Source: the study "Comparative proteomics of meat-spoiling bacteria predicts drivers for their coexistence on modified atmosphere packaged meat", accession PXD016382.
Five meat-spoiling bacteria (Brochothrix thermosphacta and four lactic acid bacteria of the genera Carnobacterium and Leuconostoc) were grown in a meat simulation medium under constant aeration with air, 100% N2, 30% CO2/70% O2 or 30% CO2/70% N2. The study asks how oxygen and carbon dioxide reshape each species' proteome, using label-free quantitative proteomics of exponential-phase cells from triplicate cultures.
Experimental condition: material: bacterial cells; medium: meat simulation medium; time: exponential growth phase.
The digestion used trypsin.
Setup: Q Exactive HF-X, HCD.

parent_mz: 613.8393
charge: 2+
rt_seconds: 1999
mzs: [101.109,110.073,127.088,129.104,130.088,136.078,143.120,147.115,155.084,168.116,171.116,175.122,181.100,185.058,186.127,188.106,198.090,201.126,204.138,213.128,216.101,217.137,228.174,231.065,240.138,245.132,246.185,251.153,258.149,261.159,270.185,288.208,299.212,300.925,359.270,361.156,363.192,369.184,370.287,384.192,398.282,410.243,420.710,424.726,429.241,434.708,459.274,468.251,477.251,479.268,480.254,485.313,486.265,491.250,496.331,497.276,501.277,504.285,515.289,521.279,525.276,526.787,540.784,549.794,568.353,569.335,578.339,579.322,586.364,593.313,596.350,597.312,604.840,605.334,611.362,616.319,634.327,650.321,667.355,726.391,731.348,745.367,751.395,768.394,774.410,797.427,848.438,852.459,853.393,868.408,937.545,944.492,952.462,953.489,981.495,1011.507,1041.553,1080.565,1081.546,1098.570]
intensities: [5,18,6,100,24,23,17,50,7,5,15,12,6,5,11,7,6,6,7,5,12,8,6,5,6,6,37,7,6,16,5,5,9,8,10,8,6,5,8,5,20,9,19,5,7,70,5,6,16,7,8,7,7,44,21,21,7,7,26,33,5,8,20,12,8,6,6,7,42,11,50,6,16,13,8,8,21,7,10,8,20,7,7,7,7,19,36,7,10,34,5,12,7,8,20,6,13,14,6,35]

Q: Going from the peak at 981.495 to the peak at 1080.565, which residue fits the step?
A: Here the gap is 99.070, a match for valine (V) with its residue mass of 99.068.

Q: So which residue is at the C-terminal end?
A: Lysine, K.

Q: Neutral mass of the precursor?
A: 1225.664 Da, found by subtracting 1.00728 from the m/z and multiplying the difference by 2.

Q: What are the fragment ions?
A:
- 147.115: y(1)
- 246.185: y(2)
- 359.270: y(3)
- 496.331: y(4)
- 611.362: y(5)
- 726.391: y(6)
- 797.427: y(7)
- 944.492: y(8)
- 1041.553: y(9)
- 521.279: y(9)^2+
- 1098.570: y(10)
- 549.794: y(10)^2+
- 186.127: b(2)
- 616.319: b(6)
- 731.348: b(7)
- 868.408: b(8)
- 434.708: b(8)^2+
- 981.495: b(9)
- 491.250: b(9)^2+
- 1080.565: b(10)
- 540.784: b(10)^2+
- 129.104: y(1)-18
- 130.088: y(1)-17
- 228.174: y(2)-18
- 1081.546: y(10)-17
- 168.116: b(2)-18
- 101.109: a(1)
- 604.840: precursor-18^2+
- 110.073: H immonium

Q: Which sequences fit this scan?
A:
#1 KGPFADDHLVK	almost certain, 99%

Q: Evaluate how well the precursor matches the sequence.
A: Against the calculated m/z of 613.8300, the error is +15.1 ppm.

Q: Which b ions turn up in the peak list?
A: b2, b6, b7, b8, b9 and b10.

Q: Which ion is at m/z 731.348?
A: m/z 731.348 corresponds to b(7), i.e. the first 7 residues (KGPFADD), charge 1+.

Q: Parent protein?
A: Small ribosomal subunit protein uS19 (rpsS, A0A1D2LH67, Brochothrix thermosphacta), residues 7 to 17.